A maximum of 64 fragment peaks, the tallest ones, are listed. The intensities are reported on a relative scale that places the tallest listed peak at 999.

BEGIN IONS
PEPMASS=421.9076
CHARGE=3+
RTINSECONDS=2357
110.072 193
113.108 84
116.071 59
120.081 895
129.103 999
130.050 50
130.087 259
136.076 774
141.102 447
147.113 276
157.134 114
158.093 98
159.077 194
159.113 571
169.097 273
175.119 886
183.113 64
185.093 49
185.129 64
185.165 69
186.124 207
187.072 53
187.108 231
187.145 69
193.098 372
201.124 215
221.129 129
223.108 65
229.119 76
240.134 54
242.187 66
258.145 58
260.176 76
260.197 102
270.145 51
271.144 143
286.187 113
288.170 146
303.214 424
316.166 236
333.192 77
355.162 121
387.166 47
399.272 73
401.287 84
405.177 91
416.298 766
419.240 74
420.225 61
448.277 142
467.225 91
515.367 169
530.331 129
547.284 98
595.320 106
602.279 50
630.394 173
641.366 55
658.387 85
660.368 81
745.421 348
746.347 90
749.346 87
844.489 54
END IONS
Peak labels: y1 +R 175.12, y2 +K 303.21, y3 +I 416.30, y4 +V 515.37, y5 +D 630.39, y6 +D 745.42, y7 +V 844.49, b2 +FK(cam) 333.19, b3 +S 420.23, b6 +VDD 749.35, y1-NH3 158.09, y2-NH3 286.19, y3-NH3 399.27, b2-NH3 316.17, Imm-F 120.08
Rank 1: FK(cam)SVDDVIKR (weak); (cam)-FKSVDDVIKR (very weak)
Neutral mass: 1262.701 Da

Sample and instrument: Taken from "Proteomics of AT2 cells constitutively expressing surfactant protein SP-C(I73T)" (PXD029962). Sample organism: Mus musculus. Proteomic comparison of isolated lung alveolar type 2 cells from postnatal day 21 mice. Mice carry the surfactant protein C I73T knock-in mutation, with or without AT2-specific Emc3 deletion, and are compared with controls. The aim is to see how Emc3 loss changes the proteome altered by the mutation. Conditions of this sample: strain: C57BL/6J; material: isolated lung alveolar type 2 cells; genotype: wild type (WT/CreERT). Proteolysis was carried out with trypsin. Acquisition details: instrument Q Exactive HF, fragmentation HCD.